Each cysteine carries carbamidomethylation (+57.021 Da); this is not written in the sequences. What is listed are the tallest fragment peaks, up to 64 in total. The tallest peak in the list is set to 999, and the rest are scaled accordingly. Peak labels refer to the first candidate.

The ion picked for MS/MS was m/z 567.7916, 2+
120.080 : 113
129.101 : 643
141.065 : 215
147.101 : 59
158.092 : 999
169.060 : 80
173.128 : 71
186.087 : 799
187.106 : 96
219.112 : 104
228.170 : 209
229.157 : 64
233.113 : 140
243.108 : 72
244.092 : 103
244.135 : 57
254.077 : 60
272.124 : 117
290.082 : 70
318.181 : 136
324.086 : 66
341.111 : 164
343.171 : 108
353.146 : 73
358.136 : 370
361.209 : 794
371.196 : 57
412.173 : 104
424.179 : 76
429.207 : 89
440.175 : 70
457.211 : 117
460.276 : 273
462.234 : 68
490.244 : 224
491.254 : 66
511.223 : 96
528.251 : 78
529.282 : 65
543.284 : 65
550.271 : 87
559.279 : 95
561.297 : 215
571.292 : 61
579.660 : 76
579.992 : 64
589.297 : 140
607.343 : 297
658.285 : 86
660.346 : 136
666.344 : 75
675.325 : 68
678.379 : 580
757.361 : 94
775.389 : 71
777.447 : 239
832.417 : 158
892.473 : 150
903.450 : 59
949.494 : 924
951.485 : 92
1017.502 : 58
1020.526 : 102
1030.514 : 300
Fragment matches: 233.113 y2, 361.209 y3, 460.276 y4, 607.343 y5, 678.379 y6, 777.447 y7, 892.473 y8, 949.494 y9, 1020.526 y10, 186.087 b2, 243.108 b3, 358.136 b4, 1017.502 b10, 169.060 b2-NH3, 341.111 b4-NH3, 440.175 b5-NH3, 658.285 b7-NH3, 158.092 a2, 559.279 precursor-NH3^2, 219.112 int(AF), 228.170 int(VK), 244.092 int(AGD), 272.124 int(GDV), 318.181 int(VAF), 120.080 immonium F
Candidate: NAGDVAFVKDV - 0.99
Mods: none
Elemental formula: C50H79N13O17
Theoretical neutral mass: 1133.5717 Da
Intensity explained: 62%
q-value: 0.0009
Species: Homo sapiens

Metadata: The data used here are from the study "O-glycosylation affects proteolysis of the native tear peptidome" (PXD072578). This one is from Homo sapiens. Sample conditions: material: tear fluid; extract: endogenous peptides (10 kDa filtrate). Digestion: none; peptides measured without protease treatment. Acquisition: HCD on Orbitrap Eclipse.